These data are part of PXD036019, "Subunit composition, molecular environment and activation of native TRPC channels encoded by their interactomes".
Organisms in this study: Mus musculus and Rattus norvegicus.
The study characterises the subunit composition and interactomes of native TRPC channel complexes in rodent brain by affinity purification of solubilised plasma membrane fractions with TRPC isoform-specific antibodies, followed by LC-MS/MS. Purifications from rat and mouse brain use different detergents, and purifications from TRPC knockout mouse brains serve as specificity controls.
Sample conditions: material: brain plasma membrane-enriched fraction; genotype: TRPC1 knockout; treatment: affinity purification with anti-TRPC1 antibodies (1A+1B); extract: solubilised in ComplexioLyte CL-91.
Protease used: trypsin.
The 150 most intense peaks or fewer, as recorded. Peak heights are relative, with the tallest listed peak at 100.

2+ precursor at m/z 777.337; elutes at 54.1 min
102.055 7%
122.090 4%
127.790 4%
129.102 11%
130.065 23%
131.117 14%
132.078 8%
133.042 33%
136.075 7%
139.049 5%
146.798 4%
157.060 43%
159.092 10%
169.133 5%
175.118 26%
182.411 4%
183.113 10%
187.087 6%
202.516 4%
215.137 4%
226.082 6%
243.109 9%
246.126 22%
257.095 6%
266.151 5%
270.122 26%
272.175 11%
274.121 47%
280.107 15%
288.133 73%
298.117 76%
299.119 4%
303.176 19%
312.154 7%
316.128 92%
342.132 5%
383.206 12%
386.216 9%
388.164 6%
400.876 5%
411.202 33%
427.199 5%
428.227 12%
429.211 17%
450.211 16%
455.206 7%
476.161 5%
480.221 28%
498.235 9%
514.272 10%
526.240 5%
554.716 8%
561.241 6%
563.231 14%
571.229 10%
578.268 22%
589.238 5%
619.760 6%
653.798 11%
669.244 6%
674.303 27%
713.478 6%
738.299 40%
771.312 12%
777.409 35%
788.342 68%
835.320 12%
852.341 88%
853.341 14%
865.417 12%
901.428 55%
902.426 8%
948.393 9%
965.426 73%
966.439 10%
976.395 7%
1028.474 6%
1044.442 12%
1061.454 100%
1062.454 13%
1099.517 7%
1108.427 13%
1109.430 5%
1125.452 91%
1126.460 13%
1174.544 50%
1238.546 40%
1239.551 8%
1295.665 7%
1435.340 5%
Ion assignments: 175.118 y_1 +R, 303.176 y_2 +Q, 450.211 y_3 +M[Oxidation], 578.268 y_4 +Q, 738.299 y_5 +C[Carbamidomethyl], 852.341 y_6 +N, 965.426 y_7 +L, 1125.452 y_8 +C[Carbamidomethyl], 563.231 y_8²⁺, 1238.546 y_9 +L, 316.128 b_2 +EW, 429.211 b_3 +L, 589.238 b_4 +C[Carbamidomethyl], 976.395 b_7 +LNC[Carbamidomethyl], 386.216 y_3-CH4SO, 514.272 y_4-CH4SO, 561.241 y_4-NH3, 674.303 y_5-CH4SO, 788.342 y_6-CH4SO, 835.320 y_6-NH3, 901.428 y_7-CH4SO, 948.393 y_7-NH3, 1061.454 y_8-CH4SO, 1108.427 y_8-NH3, 554.716 y_8-NH3²⁺, 1174.544 y_9-CH4SO, 298.117 b_2-H2O, 411.202 b_3-H2O, 571.229 b_4-H2O, 102.055 a_1, 288.133 a_2, 246.126 int. LC[Carbamidomethyl]-CO, 274.121 int. LC[Carbamidomethyl], 388.164 int. C[Carbamidomethyl]LN, 133.042 C(cam) immonium, 159.092 W immonium, 299.119 b_2-H2O 13C, 853.341 y_6 13C, 902.426 y_7-CH4SO 13C, 966.439 y_7 13C, 1062.454 y_8-CH4SO 13C, 1109.430 y_8-NH3 13C, 1126.460 y_8 13C, 1239.551 y_9 13C
Putative peptide: EWLC[Carbamidomethyl]LNC[Carbamidomethyl]QM[Oxidation]QR
Confidence: near certain
Theoretical neutral mass: 1552.6585 Da | Explained intensity: 74% | Bonds covered: 9 of 10 | Order not shown by the fragments: E1-W2